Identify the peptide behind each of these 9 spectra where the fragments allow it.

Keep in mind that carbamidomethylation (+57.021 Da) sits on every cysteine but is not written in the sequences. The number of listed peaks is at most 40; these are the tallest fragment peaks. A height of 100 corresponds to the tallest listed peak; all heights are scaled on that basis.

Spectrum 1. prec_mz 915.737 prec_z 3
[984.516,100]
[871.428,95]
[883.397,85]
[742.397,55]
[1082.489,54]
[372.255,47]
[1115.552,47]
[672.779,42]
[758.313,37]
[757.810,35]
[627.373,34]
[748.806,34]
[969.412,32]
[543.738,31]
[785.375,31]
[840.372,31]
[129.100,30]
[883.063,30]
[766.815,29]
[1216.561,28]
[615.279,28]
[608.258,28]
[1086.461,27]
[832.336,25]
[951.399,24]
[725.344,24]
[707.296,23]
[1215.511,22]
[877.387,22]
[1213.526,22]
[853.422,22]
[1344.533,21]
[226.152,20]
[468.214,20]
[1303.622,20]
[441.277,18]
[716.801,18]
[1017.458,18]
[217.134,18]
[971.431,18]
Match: SKDHFGLEGDEESTMLEDSVS[+79.9663]PKK (secure, 98%)
Peak identities: 129.100 = y1-H2O; 226.152 = int. PK; 372.255 = y3; 441.277 = y4-H3PO4; 468.214 = b4; 543.738 = b10(2+); 608.258 = b11(2+); 615.279 = b5; 627.373 = y6-H3PO4; 672.779 = b12(2+); 707.296 = b13-H2O(2+); 725.344 = y6; 742.397 = y7-H3PO4; 757.810 = b14-H2O(2+); 758.313 = b14-NH3(2+); 766.815 = b14(2+); 785.375 = b7; 832.336 = b15(2+); 840.372 = y7; 871.428 = y8-H3PO4; 883.063 = precursor-H3PO4(3+); 883.397 = precursor-H3PO4(3+) isotope; 951.399 = y8-H2O; 969.412 = y8; 971.431 = b9; 984.516 = y9-H3PO4; 1082.489 = y9; 1086.461 = b10; 1115.552 = y10-H3PO4; 1213.526 = y10; 1215.511 = b11; 1303.622 = y12-H3PO4; 1344.533 = b12

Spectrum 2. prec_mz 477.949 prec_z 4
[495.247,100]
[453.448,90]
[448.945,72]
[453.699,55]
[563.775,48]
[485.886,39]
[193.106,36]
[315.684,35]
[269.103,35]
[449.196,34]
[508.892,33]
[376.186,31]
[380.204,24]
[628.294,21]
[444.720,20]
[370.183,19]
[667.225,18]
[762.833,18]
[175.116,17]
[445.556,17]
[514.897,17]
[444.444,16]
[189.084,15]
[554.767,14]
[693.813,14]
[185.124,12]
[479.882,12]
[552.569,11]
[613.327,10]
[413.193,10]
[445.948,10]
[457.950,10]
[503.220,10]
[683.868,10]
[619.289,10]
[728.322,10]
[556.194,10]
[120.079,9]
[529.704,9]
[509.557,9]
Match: HMSS[+79.9663]MEHTEEGLRER (favoured, 65%); alternatively HMS[+79.9663]SMEHTEEGLRER (outside chance, 35%)
The doubt is over which residue is modified.
Peak identities for the first candidate: 175.116 = y1; 269.103 = b2; 315.684 = y5(2+); 376.186 = y9(3+); 380.204 = y6(2+); 444.720 = y7(2+); 453.448 = precursor-H3PO4(4+); 453.699 = precursor-H3PO4(4+) isotope; 495.247 = y8(2+); 554.767 = y9-H2O(2+); 556.194 = b5-H3PO4; 563.775 = y9(2+); 613.327 = y5-NH3; 619.289 = y10-H2O(2+); 628.294 = y10(2+); 693.813 = y11(2+); 728.322 = y12-H3PO4(2+)

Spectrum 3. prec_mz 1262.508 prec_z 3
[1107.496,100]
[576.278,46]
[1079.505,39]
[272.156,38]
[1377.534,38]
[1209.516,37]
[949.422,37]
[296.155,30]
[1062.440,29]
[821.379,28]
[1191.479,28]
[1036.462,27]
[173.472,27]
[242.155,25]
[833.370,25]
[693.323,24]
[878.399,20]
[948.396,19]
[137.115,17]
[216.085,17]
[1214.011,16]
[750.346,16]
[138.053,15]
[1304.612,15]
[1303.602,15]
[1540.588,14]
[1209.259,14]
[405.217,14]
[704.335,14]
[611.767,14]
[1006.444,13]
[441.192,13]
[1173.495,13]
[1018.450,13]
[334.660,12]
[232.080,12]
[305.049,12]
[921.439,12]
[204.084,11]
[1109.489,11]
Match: R[+10.0083]EPGGWGAGASAPVEDDS[+79.9663]DAETYGEENDEQGNYSK[+8.0142] (probable, 90%); alternatively R[+10.0083]EPGGWGAGASAPVEDDSDAET[+79.9663]YGEENDEQGNYSK[+8.0142] (outside chance, 10%)
The doubt is over which residue is modified.
Peak identities for the first candidate: 137.115 = y1-H2O; 242.155 = y2; 296.155 = b2; 405.217 = y3; 441.192 = int. PVED; 576.278 = y5; 693.323 = b6; 704.335 = y6; 750.346 = b7; 821.379 = b8; 833.370 = y7; 878.399 = b9; 921.439 = a10; 948.396 = y8; 949.422 = b10; 1018.450 = b11-H2O; 1036.462 = b11; 1062.440 = y9; 1079.505 = a12; 1107.496 = b12; 1191.479 = y10; 1303.602 = b14; 1304.612 = b14 isotope; 1377.534 = y12; 1540.588 = y13

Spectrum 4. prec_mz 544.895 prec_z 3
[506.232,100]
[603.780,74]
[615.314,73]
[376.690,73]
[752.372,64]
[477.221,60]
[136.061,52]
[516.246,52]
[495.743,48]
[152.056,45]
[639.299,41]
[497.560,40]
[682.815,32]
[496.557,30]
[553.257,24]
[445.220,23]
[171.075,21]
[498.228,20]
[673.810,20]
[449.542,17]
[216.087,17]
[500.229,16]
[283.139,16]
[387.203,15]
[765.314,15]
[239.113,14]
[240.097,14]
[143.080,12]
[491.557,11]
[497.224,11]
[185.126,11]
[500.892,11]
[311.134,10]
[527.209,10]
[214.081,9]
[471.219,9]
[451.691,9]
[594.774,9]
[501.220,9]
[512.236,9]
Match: S[+79.9663]TSATDTHHVEMAR[+10.0083] (favoured, 75%); alternatively ST[+79.9663]SATDTHHVEMAR[+10.0083] (outside chance, 15%); alternatively STS[+79.9663]ATDTHHVEMAR[+10.0083] (outside chance, 5%)
The doubt is over which residue is modified.
Peak identities for the first candidate: 171.075 = b2-H3PO4; 185.126 = y1; 239.113 = int. TH; 376.690 = y6(2+); 387.203 = y3; 445.220 = y7(2+); 495.743 = y8(2+); 497.224 = int. HVEM; 498.228 = y4-H2O; 512.236 = precursor-H3PO4(3+); 516.246 = y4; 553.257 = y9(2+); 594.774 = y10-H2O(2+); 603.780 = y10(2+); 615.314 = y5; 639.299 = y11(2+); 673.810 = y12-H2O(2+); 682.815 = y12(2+); 752.372 = y6

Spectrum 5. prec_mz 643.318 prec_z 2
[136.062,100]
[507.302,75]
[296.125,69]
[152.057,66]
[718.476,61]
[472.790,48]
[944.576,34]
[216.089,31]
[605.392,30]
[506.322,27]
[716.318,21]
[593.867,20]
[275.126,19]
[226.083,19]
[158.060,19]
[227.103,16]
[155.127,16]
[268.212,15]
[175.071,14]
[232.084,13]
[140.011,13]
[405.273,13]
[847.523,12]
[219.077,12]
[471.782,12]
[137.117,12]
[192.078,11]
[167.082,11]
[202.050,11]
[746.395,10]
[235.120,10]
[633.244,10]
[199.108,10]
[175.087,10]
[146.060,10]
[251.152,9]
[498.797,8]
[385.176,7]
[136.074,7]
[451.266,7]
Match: SSS[+79.9663]PELVTHLK[+8.0142] (secure, 98%)
Peak identities: 137.117 = y1-H2O; 155.127 = y1; 175.071 = b2; 268.212 = y2; 405.273 = y3; 451.266 = int. LVTH; 472.790 = y8(2+); 506.322 = y4; 507.302 = y9-H3PO4(2+); 605.392 = y5; 718.476 = y6; 847.523 = y7; 944.576 = y8

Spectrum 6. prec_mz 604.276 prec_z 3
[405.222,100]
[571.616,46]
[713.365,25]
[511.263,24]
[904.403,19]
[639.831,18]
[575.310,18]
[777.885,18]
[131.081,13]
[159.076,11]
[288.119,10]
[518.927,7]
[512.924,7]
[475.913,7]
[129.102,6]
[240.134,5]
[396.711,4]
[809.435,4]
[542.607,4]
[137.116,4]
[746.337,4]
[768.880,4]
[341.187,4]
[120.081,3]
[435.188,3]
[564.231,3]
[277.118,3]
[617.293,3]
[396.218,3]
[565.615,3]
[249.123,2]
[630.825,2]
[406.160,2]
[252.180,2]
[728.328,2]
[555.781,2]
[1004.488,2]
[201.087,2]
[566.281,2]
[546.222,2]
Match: SAEFEKPDPTRNPS[+79.9663]R (probable, 85%); alternatively SAEFEKPDPT[+79.9663]RNPSR (outside chance, 15%)
The doubt is over which residue is modified.
Peak identities for the first candidate: 120.081 = F immonium; 131.081 = a2; 159.076 = b2; 201.087 = int. AE; 249.123 = int. EF-CO; 277.118 = int. EF; 288.119 = b3; 341.187 = int. KPD; 405.222 = y7-H3PO4(2+); 406.160 = int. EFE; 435.188 = b4; 511.263 = y9-H3PO4(2+); 546.222 = b5-H2O; 564.231 = b5; 571.616 = precursor-H3PO4(3+); 575.310 = y10-H3PO4(2+); 639.831 = y11-H3PO4(2+); 713.365 = y12-H3PO4(2+); 777.885 = y13-H3PO4(2+); 809.435 = y7-H3PO4; 904.403 = b8

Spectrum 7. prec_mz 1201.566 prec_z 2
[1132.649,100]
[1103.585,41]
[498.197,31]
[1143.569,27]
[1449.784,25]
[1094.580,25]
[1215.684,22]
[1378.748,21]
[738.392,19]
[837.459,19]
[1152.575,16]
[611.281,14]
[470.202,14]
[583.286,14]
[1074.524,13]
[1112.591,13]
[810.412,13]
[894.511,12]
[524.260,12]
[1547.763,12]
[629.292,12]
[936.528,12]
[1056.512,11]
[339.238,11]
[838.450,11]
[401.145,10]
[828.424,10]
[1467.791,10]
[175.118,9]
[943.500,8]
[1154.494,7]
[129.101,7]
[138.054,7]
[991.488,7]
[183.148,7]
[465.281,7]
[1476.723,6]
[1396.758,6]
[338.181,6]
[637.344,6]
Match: EYGS[+79.9663]PLKAYT[+79.9663]PVVVTLWYR (secure, 99%)
Peak identities: 175.118 = y1; 338.181 = y2; 339.238 = int. PLK; 524.260 = y3; 629.292 = b6-H3PO4; 637.344 = y4; 738.392 = y5; 828.424 = b8-H3PO4; 837.459 = y6; 838.450 = y6 isotope; 894.511 = y15-H3PO4(2+); 936.528 = y7; 943.500 = y15(2+); 991.488 = b9-H3PO4; 1132.649 = y9; 1152.575 = precursor-H3PO4(2+); 1215.684 = y10-H3PO4; 1378.748 = y11-H3PO4; 1449.784 = y12-H3PO4; 1476.723 = y11; 1547.763 = y12

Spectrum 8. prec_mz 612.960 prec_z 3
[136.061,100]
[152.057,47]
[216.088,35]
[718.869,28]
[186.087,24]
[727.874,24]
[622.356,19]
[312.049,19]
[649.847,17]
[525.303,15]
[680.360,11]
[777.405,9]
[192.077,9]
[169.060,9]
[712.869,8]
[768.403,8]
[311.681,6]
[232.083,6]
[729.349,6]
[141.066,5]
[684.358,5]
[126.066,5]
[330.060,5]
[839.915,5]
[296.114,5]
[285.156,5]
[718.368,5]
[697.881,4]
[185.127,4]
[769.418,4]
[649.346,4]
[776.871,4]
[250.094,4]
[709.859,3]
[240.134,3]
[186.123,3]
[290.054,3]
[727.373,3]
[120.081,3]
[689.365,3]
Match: ANVSS[+79.9663]PHR[+10.0083]EFPPATAR[+10.0083] (secure, 98%)
Peak identities: 120.081 = F immonium; 169.060 = b2-NH3; 185.127 = y1; 186.087 = b2; 285.156 = b3; 311.681 = y6(2+); 525.303 = y5; 622.356 = y6; 649.847 = y11(2+); 684.358 = y12-H3PO4(2+); 727.874 = y13-H3PO4(2+); 769.418 = y7; 777.405 = y14-H3PO4(2+)

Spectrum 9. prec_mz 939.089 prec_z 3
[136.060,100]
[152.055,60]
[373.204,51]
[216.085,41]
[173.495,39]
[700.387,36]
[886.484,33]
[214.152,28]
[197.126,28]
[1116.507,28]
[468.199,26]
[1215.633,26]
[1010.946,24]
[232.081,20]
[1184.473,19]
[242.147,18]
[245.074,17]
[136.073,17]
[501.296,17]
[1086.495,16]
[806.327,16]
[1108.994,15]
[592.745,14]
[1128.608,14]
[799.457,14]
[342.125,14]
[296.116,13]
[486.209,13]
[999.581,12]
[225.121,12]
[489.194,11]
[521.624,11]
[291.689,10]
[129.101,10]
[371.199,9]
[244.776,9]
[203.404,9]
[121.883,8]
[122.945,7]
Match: QLEDPNGS[+79.9663]FSNAEMSELSVAQKPEK (uncertain, 50%); alternatively QLEDPNGSFS[+79.9663]NAEMSELSVAQKPEK (uncertain, 40%); alternatively QLEDPNGSFSNAEMS[+79.9663]ELSVAQKPEK (outside chance, 5%)
The doubt is over which residue is modified.
Peak identities for the first candidate: 129.101 = y1-H2O; 214.152 = a2; 225.121 = b2-NH3; 242.147 = b2; 245.074 = int. ED; 342.125 = int. EDP; 373.204 = y3; 468.199 = b4-H2O; 486.209 = b4; 501.296 = y4; 700.387 = y6; 799.457 = y7; 886.484 = y8; 999.581 = y9; 1116.507 = y21-H3PO4(2+); 1128.608 = y10; 1215.633 = y11

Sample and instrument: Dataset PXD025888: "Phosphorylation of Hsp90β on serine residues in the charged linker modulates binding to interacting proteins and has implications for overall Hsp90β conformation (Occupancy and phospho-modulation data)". The sample analysed here came from Homo sapiens. Data acquired on Orbitrap Fusion.